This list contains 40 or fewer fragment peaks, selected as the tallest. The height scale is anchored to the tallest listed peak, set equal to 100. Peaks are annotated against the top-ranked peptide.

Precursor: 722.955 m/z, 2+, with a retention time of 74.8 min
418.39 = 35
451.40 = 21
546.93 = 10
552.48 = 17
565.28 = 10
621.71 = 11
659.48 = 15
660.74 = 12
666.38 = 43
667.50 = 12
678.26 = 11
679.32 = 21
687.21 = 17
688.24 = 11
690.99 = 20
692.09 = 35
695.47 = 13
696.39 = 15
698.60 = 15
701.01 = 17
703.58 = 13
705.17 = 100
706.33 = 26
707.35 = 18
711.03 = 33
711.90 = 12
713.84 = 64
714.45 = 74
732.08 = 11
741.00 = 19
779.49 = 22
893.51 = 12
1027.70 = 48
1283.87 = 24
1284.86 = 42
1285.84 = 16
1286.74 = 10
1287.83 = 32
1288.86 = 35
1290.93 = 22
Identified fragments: 451.40 = y1 +K(+304.21), 552.48 = y2 +T, 1027.70 = y6, 418.39 = b1 +(+304.21)-I, 565.28 = b2 +F, 893.51 = b5 +TIN, 666.38 = y3 or b3, 779.49 = y4 or b4, 714.45 = precursor-H2O 2+
Likeliest peptide: (+304.21)-IFTINTK(+304.21) [98%]
Formula: C55[13C]14H115N11[15N]4O17 | Calculated monoisotopic mass: 1443.8946 Da | Cleavages seen: 4 of 6 | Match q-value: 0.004 | Residues whose order the peaks leave open: T3-N5

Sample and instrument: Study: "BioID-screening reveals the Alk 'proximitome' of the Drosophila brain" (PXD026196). This one is from Drosophila melanogaster. The study maps proteins in proximity to the receptor tyrosine kinase Alk in the Drosophila larval brain by in vivo proximity labelling with BirA*, TurboID and miniTurbo fused to endogenous Alk via CRISPR/Cas9 knock-in. Biotinylated proteins were enriched on streptavidin and quantified by multiplexed TMTpro LC-MS/MS against control brains. The sample was digested using trypsin. The mass spectrometer used was Orbitrap Fusion Lumos, with CID as the fragmentation method. Fragment masses are of low resolution, good to about 0.5 m/z.